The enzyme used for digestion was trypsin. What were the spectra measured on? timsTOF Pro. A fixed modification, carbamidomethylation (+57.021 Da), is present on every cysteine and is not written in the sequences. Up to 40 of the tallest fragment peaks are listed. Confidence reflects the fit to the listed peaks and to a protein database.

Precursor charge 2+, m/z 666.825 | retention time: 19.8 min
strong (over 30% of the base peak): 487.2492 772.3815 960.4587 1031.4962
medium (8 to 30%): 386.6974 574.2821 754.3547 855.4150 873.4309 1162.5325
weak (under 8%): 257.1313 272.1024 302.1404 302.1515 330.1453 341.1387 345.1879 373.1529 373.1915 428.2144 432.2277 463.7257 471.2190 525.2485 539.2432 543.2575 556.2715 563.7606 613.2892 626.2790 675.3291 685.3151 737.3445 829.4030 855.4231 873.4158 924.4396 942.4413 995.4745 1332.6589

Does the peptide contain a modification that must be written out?
Negative.

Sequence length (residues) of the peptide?
The peptide is 13 residues long.

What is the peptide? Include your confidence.
#1 AVMASTPTSPENK	near certain

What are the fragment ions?
b3 302.1515; b4 373.1915; y7(2+) 386.6974; y8-H2O(2+) 428.2144; y4 487.2492; b6-H2O 543.2575; y5-H2O 556.2715; y5 574.2821; int PTSPEN 626.2790; y6 675.3291; y7 772.3815; y8-H2O 855.4231; y8 873.4309; y9-H2O 942.4413; y9 960.4587; y10 1031.4962; y11 1162.5325

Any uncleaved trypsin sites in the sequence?
There are none.

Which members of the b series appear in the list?
b3 and b4.